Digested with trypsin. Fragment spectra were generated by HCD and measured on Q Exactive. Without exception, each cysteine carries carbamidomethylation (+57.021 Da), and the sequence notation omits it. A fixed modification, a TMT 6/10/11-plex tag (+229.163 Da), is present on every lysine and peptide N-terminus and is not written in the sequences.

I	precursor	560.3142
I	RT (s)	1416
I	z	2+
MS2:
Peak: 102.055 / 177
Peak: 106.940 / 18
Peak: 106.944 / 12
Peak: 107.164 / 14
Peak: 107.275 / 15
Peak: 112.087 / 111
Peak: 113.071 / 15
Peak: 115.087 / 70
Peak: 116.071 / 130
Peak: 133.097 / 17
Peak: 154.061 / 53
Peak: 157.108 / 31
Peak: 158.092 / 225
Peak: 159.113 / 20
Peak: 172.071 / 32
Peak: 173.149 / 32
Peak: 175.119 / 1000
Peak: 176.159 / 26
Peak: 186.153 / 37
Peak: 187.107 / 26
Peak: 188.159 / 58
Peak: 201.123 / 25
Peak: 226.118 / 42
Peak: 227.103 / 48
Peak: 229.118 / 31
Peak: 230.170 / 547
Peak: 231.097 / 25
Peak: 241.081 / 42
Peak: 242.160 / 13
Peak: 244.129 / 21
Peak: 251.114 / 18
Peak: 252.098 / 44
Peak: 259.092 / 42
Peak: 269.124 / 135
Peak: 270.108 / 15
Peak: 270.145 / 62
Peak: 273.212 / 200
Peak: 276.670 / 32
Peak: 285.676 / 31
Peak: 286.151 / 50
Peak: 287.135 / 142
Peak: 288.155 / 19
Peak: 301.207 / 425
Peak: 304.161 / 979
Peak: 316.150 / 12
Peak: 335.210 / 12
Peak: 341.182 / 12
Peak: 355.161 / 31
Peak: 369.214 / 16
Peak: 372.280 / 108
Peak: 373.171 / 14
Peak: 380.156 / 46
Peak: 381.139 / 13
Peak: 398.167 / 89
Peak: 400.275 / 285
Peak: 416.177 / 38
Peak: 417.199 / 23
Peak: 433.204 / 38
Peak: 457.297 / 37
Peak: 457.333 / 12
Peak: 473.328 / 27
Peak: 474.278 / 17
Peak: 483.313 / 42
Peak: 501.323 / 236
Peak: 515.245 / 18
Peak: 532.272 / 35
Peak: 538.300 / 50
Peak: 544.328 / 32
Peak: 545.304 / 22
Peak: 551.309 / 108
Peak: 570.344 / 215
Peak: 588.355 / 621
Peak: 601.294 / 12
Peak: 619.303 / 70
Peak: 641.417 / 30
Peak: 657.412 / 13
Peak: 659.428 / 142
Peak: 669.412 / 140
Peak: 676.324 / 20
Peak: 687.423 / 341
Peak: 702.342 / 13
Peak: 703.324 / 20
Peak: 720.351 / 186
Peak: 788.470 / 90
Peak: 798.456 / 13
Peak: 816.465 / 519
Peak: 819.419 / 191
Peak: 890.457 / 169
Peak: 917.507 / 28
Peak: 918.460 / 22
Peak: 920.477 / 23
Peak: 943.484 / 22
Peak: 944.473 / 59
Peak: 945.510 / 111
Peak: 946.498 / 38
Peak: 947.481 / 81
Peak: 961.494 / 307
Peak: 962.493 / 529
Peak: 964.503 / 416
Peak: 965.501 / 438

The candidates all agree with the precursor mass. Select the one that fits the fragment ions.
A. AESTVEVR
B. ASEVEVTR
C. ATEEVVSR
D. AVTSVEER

The answer is D. The b and y ion matches total 4 for A, 4 for B, 4 for C and 14 for D.

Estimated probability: 0.99
Peaks accounted for:
- immonium E, 102.055
- immonium R-NH3, 112.087
- y(1)-H2O, 157.108
- y(1)-NH3, 158.092
- internal SV-CO, 159.113
- y(1), 175.119
- internal SV, 187.107
- internal VT, 201.123
- internal VE, 229.118
- cleaved tag, 230.170
- internal EE-CO, 231.097
- internal EE-H2O, 241.081
- internal EE, 259.092
- internal VTS-H2O, 270.145
- a(1), 273.212
- y(2)-H2O, 286.151
- y(2)-NH3, 287.135
- internal VTS, 288.155
- b(1), 301.207
- y(2), 304.161
- internal SVE, 316.150
- a(2), 372.280
- b(2), 400.275
- y(3)-NH3, 416.177
- internal TSVE, 417.199
- y(3), 433.204
- a(3), 473.328
- b(3)-H2O, 483.313
- b(3), 501.323
- y(4)-NH3, 515.245
- y(4), 532.272
- parent-H2O 2+, 551.309
- b(4)-H2O, 570.344
- b(4), 588.355
- y(5)-H2O, 601.294
- y(5), 619.303
- a(5), 659.428
- b(5)-H2O, 669.412
- b(5), 687.423
- y(6)-H2O, 702.342
- y(6)-NH3, 703.324
- y(6), 720.351
- a(6), 788.470
- b(6)-H2O, 798.456
- b(6), 816.465
- y(7), 819.419
- a(7), 917.507
- b(7), 945.510